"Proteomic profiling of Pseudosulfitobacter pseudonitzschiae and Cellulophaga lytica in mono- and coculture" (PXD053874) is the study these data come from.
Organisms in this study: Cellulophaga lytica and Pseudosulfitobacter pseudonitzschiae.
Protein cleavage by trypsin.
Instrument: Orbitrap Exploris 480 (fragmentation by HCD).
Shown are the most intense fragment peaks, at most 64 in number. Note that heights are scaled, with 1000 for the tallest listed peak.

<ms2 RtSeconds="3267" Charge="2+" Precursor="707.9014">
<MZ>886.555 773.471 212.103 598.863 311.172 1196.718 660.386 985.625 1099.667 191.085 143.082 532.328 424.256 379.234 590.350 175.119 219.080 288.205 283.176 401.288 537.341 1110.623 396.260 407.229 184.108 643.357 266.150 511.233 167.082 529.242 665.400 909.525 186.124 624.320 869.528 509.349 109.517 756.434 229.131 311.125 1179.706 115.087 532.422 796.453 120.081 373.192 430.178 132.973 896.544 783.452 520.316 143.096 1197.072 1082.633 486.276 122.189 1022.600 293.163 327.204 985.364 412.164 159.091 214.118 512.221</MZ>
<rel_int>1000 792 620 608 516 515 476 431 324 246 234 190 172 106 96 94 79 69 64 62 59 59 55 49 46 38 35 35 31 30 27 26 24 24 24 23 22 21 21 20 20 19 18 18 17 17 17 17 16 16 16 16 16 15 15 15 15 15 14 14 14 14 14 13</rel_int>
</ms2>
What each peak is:
  175.12 y1+
  288.21 y2+
  401.29 y3+
  532.33 y4+
  660.39 y5+
  773.47 y6+
  886.56 y7+
  985.63 y8+
  1099.67 y9+
  1196.72 y10+
  598.86 y10++
  219.08 b2+
  430.18 b4+
  529.24 b5+
  643.36 y5-NH3+
  869.53 y7-NH3+
  1082.63 y9-NH3+
  590.35 y10-NH3++
  412.16 b4-H2O+
  511.23 b5-H2O+
  512.22 b5-NH3+
  624.32 b6-H2O+
  191.09 a2+
  184.11 int(PN-CO)
  186.12 int(NV-CO)
  212.10 int(PN)
  214.12 int(NV)
  311.17 int(PNV)
  327.20 int(NVL)
  373.19 int(LQM)
  424.26 int(PNVL)
  486.28 int(LLQM)
  537.34 int(PNVLL)
  665.40 int(PNVLLQ)
Proposed peptides:
#1 SMPNVLLQMLLR (99%)
Precursor mass error: +3.3 ppm
Backbone bonds with an ion: 10 of 11
Residues the ladder does not order: S1-M2